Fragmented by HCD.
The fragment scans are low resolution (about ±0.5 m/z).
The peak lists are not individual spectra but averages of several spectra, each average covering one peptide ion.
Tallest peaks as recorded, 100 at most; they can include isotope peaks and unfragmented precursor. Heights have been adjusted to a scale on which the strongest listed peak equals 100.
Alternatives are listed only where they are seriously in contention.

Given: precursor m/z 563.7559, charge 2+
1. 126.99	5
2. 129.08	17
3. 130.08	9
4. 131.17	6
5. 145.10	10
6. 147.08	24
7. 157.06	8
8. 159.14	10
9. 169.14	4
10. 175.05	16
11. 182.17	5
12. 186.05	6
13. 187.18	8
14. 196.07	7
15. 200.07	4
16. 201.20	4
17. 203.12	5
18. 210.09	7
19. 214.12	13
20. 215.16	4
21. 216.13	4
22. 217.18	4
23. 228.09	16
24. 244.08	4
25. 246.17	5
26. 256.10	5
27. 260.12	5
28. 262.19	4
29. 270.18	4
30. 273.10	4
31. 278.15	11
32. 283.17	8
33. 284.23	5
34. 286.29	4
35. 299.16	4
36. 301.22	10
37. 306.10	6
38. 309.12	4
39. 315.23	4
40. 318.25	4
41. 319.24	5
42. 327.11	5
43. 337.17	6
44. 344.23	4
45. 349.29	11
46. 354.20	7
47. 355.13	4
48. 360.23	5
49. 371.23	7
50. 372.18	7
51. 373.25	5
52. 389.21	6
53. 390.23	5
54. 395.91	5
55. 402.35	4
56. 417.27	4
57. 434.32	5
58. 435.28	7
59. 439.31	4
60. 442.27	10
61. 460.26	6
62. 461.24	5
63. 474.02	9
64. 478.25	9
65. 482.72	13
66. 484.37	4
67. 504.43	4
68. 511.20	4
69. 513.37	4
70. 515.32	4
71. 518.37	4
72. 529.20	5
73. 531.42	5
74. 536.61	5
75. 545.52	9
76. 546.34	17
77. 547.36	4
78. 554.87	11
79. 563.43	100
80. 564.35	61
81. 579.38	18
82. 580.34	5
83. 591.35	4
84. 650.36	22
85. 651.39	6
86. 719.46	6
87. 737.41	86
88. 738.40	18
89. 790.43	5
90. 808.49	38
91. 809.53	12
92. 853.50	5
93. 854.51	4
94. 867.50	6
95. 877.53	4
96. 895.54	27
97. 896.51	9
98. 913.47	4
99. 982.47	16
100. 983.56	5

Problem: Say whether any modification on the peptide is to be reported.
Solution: No modification to report.

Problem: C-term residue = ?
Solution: Lysine [K].

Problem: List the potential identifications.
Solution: GSSSASATEAMK, 99%

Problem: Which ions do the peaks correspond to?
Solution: y1-H2O = 129.08, b2 = 145.10, y1 = 147.08, b3-H2O = 214.12, y2 = 278.15, b4-H2O = 301.22, b4 = 319.24, y3 = 349.29, b5 = 390.23, y4 = 478.25, parent-H2O^2 = 554.87, y5 = 579.38, y5 13C = 580.34, y6 = 650.36, y6 13C = 651.39, y7-H2O = 719.46, y7 = 737.41, y7 13C = 738.40, y8-H2O = 790.43, y8 = 808.49, y8 13C = 809.53, y9-H2O = 877.53, y9 = 895.54, y9 13C = 896.51, y10 = 982.47, y10 13C = 983.56

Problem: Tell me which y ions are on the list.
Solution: y1, y2, y3, y4, y5, y6, y7, y8, y9 and y10.

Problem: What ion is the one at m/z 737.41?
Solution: The peak at m/z 737.41 is the ion y7, which here means the last 7 residues (SATEAMK), charge 1+.

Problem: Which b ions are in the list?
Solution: b2, b4 and b5.